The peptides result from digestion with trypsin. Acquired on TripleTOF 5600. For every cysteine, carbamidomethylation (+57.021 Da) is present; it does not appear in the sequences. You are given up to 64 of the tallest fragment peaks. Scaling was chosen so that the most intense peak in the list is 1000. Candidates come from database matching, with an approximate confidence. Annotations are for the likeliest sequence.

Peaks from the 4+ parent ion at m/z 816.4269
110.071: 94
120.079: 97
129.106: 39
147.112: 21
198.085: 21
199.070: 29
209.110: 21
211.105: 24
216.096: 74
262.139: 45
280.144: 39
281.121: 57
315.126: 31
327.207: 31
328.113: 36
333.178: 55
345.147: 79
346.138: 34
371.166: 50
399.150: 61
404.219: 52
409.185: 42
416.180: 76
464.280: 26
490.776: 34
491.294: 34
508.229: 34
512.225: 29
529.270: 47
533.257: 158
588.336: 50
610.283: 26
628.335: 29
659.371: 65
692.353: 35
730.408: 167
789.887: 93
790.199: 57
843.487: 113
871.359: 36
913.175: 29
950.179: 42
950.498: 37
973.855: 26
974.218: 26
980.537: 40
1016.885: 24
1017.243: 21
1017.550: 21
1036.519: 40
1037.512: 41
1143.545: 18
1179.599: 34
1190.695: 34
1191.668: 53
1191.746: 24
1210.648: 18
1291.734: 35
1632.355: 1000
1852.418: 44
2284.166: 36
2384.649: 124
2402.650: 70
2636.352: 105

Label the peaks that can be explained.
147.112 -> y1 +K | 262.139 -> y2 +D | 333.178 -> y3 +A | 404.219 -> y4 +A | 588.336 -> y6 +AL | 659.371 -> y7 +A | 730.408 -> y8 +A | 843.487 -> y9 +L | 980.537 -> y10 +H | 490.776 -> y10 2+ | 1190.695 -> y12 +PL | 1291.734 -> y13 +T | 216.096 -> b2 +TN | 345.147 -> b3 +E | 416.180 -> b4 +A | 529.270 -> b5 +L | 628.335 -> b6 +V | 1036.519 -> b10 | 198.085 -> b2-H2O | 199.070 -> b2-NH3 | 328.113 -> b3-NH3 | 399.150 -> b4-NH3 | 512.225 -> b5-NH3 | 409.185 -> internal AAHE | 110.071 -> Imm-H

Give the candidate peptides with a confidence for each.
  TNEALVAAHEAASEAGHAQITPLHLAAALAADK, probability 99%

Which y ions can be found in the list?
y1, y2, y3, y4, y6, y7, y8, y9, y10, y12 and y13.